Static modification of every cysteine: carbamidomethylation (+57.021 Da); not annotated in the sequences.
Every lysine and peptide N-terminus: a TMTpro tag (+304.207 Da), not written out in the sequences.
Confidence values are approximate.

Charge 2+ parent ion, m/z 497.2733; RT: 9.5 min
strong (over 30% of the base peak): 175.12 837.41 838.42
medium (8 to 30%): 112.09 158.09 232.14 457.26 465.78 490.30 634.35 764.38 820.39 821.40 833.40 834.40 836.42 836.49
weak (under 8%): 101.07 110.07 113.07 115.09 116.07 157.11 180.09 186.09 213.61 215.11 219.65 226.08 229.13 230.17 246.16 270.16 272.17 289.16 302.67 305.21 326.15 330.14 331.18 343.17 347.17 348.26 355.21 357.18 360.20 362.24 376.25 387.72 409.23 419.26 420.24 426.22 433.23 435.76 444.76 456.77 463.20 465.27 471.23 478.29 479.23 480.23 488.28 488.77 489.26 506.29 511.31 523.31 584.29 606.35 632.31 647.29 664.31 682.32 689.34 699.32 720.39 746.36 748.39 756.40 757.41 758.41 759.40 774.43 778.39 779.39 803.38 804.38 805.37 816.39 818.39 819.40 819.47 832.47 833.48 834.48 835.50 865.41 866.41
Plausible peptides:
* GGSQNAR (prob. 99%)
Elemental formula: C33[13C]7H69N13[15N]2O14
Monoisotopic mass: 992.5324 Da
Bonds covered: 6 of 6
Annotated peaks:
175.12,y(1)
158.09,y(1)-NH3
634.35,b(4)
112.09,Imm-R-NH3
506.29,b(3)
748.39,b(5)
305.21,tag ion
419.26,b(2)
343.17,y(3)-NH3
246.16,y(2)
229.13,y(2)-NH3
101.07,Imm-Q
157.11,y(1)-H2O
488.28,b(3)-H2O
360.20,y(3)
488.77,p-NH3++
362.24,b(1)
632.31,y(6)
606.35,a(4)
720.39,a(5)
478.29,a(3)
471.23,y(4)-NH3

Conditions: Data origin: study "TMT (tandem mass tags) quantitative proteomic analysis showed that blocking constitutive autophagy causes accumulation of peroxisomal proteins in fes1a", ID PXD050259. The sample originates from Arabidopsis thaliana. Sample details: material: seedlings; medium: MS solid medium. The enzyme used for digestion was trypsin. Note that the data were acquired on Q Exactive HF with HCD fragmentation.